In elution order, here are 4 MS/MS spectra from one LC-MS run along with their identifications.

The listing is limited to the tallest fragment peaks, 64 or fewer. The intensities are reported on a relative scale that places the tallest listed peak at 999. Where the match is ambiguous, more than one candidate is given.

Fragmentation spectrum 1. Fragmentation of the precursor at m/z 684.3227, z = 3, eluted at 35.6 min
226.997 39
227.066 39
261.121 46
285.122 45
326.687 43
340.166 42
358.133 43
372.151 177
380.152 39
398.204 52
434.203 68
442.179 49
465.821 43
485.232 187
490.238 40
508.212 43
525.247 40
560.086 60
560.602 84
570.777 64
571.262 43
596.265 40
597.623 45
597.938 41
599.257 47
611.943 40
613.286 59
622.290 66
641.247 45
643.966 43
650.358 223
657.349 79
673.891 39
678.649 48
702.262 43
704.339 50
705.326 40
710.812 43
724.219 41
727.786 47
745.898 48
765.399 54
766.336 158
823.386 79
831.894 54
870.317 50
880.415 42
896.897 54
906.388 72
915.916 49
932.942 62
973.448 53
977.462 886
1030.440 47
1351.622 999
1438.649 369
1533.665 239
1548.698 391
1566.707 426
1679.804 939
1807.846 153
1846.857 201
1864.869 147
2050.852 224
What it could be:
1) DAGQIQSPNYPDDYRPSK, 99%
Annotated peaks: internal YP (261.121), b4 (372.151), b5 (485.232), b6-NH3 (596.265), b6 (613.286), y5 (650.358), precursor-NH3^3 (678.649), y14-NH3^2 (831.894), y7 (880.415), y16^2 (932.942), y8 (977.462), y11 (1351.622), y12 (1438.649), y13-H2O (1548.698), y13 (1566.707), y14 (1679.804), y15 (1807.846), y16-H2O (1846.857), y16 (1864.869)

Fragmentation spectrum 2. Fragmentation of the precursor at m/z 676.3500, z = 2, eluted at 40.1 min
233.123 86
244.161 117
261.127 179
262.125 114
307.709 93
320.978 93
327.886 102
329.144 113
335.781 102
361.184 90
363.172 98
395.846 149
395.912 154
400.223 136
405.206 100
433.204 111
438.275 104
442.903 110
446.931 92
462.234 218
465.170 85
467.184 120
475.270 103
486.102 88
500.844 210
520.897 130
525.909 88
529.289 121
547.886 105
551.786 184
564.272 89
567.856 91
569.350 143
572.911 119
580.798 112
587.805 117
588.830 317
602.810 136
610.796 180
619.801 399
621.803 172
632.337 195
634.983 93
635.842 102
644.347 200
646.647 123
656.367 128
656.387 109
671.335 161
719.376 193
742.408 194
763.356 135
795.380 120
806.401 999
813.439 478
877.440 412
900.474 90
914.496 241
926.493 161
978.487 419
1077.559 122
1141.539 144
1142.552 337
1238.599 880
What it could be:
1) LPYTASSGLM(+15.99)APK, 99%
Annotated peaks: y2 (244.161), internal PYTA (433.204), y4 (462.234), y12-CH4SO^2 (587.805), y12-H2O^2 (610.796), y12^2 (619.801), y6 (632.337), precursor-CH4SO^2 (644.347), y7 (719.376), y8-CH4SO (742.408), y8 (806.401), y9-CH4SO (813.439), y9 (877.440), y10 (978.487), y11 (1141.539), y12 (1238.599)

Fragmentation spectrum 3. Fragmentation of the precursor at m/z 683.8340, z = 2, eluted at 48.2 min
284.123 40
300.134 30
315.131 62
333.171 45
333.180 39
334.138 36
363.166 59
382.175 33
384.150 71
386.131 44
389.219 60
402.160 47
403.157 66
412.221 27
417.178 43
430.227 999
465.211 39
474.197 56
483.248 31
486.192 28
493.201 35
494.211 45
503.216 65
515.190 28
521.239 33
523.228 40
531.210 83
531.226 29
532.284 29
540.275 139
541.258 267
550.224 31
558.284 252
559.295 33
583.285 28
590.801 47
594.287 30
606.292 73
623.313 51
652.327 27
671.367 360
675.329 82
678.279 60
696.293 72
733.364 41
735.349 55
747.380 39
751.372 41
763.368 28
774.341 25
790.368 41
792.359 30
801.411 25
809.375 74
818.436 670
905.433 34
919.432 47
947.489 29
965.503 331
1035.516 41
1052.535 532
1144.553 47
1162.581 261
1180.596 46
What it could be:
1) GEQSFFLQPGEK, 99%
Annotated peaks: internal PGE (284.123), b3 (315.131), y3 (333.180), internal QSF (363.166), internal SFF (382.175), b4-H2O (384.150), internal FLQ (389.219), b4 (402.160), y4-H2O (412.221), y4 (430.227), b5-H2O (531.210), y5-H2O (540.275), y5-NH3 (541.258), y5 (558.284), y10^2 (590.801), y6 (671.367), b6-H2O (678.279), b6 (696.293), b7-NH3 (792.359), y7-NH3 (801.411), b7 (809.375), y7 (818.436), b8-H2O (919.432), y8-H2O (947.489), y8 (965.503), y9-NH3 (1035.516), y9 (1052.535), y10-H2O (1162.581), y10 (1180.596)

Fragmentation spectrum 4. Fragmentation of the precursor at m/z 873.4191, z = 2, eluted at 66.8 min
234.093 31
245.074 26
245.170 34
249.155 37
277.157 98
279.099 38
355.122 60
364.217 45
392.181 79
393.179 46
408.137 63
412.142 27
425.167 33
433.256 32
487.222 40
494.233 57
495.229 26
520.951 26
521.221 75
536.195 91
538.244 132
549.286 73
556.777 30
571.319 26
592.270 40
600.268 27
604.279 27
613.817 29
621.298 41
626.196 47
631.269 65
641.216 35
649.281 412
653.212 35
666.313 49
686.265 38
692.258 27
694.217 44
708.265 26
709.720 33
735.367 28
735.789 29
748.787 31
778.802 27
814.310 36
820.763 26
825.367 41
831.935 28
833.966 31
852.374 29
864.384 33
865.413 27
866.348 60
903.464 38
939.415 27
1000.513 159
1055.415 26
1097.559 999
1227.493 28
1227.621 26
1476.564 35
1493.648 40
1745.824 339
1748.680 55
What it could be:
1) IYDEQPPNVEEWVK, 90%
Annotated peaks: a2 (249.155), b2 (277.157), internal YD (279.099), b3 (392.181), b4 (521.221), y9^2 (549.286), b5-H2O (631.269), b5 (649.281), internal PPNVEE (666.313), b7-H2O (825.367), y7 (903.464), b8-H2O (939.415), y8 (1000.513), y9 (1097.559)

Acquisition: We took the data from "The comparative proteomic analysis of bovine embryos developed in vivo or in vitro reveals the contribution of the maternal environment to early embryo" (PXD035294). Material from Bos taurus was analysed. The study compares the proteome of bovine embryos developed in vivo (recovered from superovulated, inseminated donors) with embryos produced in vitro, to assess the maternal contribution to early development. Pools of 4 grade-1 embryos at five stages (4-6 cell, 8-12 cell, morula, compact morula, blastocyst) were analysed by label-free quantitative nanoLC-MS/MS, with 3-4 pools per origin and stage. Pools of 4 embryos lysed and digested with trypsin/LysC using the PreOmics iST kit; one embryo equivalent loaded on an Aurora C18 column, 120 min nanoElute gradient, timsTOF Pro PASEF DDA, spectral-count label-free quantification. Cleaved with trypsin. Run on timsTOF.